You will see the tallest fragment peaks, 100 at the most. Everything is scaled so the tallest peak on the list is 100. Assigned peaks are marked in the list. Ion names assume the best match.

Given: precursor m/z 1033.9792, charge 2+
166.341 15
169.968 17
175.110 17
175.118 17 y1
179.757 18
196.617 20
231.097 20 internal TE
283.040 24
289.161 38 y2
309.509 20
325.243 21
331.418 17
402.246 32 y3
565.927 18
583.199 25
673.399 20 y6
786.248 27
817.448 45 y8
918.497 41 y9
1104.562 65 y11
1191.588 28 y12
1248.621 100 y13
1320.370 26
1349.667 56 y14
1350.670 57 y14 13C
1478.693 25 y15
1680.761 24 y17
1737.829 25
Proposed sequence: VTEGSDETGSGETGSGTLLNR (confidence 0.99)
PTMs: none
Chemical formula: C81H135N25O38
Calculated monoisotopic mass: 2065.9400 Da
Error: +1.9 ppm
Intensity explained: 66%
Bond coverage: 12 of 20
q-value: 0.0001
Protein: NACHT domain-containing protein (A0A671XAP5)
Species: Sparus aurata
Residues whose order the peaks leave open: V1-G4, S5-D6, G11-E12, G14-S15, G16-L18

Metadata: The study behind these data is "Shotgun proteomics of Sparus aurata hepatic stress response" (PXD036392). The sample was prepared from Sparus aurata. The sample: material: liver; trial: net handling; time: 45 days. The protease used was trypsin. Analysis was carried out on Q Exactive.